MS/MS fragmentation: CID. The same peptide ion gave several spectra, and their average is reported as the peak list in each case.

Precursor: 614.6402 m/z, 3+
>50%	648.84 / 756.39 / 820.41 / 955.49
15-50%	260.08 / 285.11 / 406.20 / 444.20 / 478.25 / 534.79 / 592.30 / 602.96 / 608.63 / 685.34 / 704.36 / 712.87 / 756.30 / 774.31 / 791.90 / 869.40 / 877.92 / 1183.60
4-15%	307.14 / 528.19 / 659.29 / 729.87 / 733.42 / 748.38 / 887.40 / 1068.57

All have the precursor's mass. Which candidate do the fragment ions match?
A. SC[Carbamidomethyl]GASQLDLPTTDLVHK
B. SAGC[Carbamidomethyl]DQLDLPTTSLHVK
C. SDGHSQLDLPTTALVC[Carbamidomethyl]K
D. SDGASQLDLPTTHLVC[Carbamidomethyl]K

Option D. Series b and y, matched ions: 1 for A, 1 for B, 6 for C and 18 for D.

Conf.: 99%
Ions assigned: b3 260.08 | y2 307.14 | y3 406.20 | internal-SQLD 444.20 | y8++ 478.25 | b6-H2O 528.19 | y9++ 534.79 | y10++ 592.30 | prec-H2O+++ 608.63 | y11++ 648.84 | b7 659.29 | y12-NH3++ 704.36 | y12++ 712.87 | b8-H2O 756.30 | y13++ 756.39 | b8 774.31 | y14++ 791.90 | y15++ 820.41 | b9-H2O 869.40 | y16++ 877.92 | b9 887.40 | y8 955.49 | y9 1068.57 | y10 1183.60